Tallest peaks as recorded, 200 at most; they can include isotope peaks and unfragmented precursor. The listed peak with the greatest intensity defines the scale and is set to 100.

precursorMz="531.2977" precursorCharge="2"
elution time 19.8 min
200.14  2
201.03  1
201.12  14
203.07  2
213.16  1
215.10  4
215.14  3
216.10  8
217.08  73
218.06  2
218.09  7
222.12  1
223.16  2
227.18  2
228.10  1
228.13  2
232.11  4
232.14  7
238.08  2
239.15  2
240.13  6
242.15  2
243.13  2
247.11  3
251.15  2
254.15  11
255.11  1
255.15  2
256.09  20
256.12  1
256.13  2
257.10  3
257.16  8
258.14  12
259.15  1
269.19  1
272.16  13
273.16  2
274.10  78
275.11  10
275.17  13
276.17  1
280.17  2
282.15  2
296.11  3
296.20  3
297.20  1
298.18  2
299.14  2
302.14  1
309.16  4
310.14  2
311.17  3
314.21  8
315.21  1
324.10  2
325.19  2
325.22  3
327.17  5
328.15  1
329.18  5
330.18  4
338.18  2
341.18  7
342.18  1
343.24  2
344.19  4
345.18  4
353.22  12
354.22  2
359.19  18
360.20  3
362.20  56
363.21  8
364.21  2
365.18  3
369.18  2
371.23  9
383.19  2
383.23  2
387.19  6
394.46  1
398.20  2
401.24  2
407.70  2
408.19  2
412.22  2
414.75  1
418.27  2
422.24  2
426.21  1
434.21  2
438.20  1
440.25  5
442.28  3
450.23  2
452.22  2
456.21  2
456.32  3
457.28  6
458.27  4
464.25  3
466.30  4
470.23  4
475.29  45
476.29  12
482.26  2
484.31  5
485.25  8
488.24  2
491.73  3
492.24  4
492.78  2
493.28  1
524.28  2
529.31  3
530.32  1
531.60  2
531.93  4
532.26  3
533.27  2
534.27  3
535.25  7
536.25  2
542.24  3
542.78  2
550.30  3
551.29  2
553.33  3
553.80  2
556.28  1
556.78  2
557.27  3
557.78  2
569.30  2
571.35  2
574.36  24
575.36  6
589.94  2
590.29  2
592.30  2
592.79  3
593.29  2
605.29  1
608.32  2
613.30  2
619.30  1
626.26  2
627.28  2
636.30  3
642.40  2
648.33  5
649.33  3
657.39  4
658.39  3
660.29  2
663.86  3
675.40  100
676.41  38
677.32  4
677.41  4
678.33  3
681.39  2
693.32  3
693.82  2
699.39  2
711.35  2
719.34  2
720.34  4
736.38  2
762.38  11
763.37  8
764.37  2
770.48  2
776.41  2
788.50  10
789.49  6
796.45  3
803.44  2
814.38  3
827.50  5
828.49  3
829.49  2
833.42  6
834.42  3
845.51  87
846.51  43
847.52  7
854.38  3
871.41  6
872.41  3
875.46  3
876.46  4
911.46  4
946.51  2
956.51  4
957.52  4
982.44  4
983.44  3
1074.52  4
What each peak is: y6 675.40, y8 845.51, b3 274.10, b2 217.08, y3 362.20, y4 475.29, y8+i 846.51, y6+i 676.41, y5 574.36, b3-H2O 256.09, a4 359.19, internal TV 201.12, y2 275.17, internal GIT 272.16, y4+i 476.29, y2-NH3 258.14, internal GIT-H2O 254.15, y7 788.50, b3+i 275.11, internal GITV 371.23, internal ITV 314.21, y3+i 363.21, internal SQ 216.10, y2-H2O 257.16, y8+2i 847.52, b2+i 218.09, y4-H2O 457.28, y5+i 575.36, b4 387.19, y7+i 789.49, y8-H2O 827.50, internal LSQ 329.18, y6+2i 677.41, y9-NH3 957.52, b5-H2O 470.23, y3-NH3 345.18, y4-NH3 458.27, y3-H2O 344.19, y6-H2O 657.39, a4+i 360.20, internal IT 215.14, internal LSQ-H2O 311.17, b3-H2O+i 257.10, internal ITV-H2O 296.20, b5 488.24, internal TVLS 401.24, internal GIT-H2O+i 255.15, y7-H2O 770.48, internal GIT+i 273.16, b4-H2O 369.18, y3+2i 364.21, internal VL 213.16, internal ITV+i 315.21, y2-NH3+i 259.15
Putative peptide: SEGITVLSQK
Probability: 99%
Modified residues: none
Monoisotopic mass: 1060.5764 Da
Backbone bonds with an ion: 7 of 9
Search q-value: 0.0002
Protein: Apolipophorin isoform X1 (LOC113521068, A0A6J1X726)
Location: 437-446
Taxon: Galleria mellonella
Order not fixed by the main ion series: S1-E2, Q9-K10

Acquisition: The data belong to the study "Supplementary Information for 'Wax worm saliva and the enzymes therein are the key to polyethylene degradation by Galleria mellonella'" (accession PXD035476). The sample was taken from Galleria mellonella. Sample conditions: material: saliva; time: larva; medium: beeswax. Enzyme used for proteolysis: trypsin. Recorded on Q Exactive HF.